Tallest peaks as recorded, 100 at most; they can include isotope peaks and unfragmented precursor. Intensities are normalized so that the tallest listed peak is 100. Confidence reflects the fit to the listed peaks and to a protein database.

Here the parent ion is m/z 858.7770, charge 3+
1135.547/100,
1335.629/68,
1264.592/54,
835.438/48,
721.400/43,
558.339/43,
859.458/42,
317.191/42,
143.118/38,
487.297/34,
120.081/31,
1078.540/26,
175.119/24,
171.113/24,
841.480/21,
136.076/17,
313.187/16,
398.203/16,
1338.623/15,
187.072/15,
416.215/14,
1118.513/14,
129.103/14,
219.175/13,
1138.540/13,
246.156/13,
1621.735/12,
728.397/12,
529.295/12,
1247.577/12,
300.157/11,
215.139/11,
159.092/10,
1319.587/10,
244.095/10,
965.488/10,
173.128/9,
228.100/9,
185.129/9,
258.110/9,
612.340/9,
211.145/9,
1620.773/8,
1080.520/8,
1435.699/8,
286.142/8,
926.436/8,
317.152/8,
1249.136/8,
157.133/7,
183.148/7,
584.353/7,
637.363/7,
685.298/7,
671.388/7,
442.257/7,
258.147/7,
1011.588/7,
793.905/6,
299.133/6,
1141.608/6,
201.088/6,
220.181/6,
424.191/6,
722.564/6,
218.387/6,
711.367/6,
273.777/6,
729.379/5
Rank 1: AVSSAIAQLLGEVAQ(+0.98)GNENYAGIAAR, near certain
Modified residues: deamidation on Q15
Monoisotopic mass: 2573.3085 Da
Matched intensity: 69%
Backbone bonds with an ion: 19 of 25
Protein: Talin-1 (TLN1, Q9Y490)
Organism: Homo sapiens
Peaks accounted for:
Imm-Y 136.08
a2 143.12
int(AI-28) 157.13
b2 171.11
y1 175.12
int(AI) 185.13
int(GE) 187.07
int(AQ(+0.98)) 201.09
int(NE) 244.10
y2 246.16
int(AQ(+0.98)G) 258.11
b3 258.15
int(GEV) 286.14
int(LGE) 300.16
int(IAQ) 313.19
y3 317.19
b5-18 398.20
b5 416.22
y5 487.30
b6 529.30
y6 558.34
b8-17 711.37
y7 721.40
b8 728.40
y8 835.44
b9 841.48
b11 1011.59
y10 1078.54
y11-17 1118.51
y11 1135.55
y12-17 1247.58
y12 1264.59
y13 1335.63
y16 1620.77

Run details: Species sampled: Homo sapiens. Experimental condition: material: laser-microdissected glomeruli (FFPE kidney biopsy). The protease used was trypsin.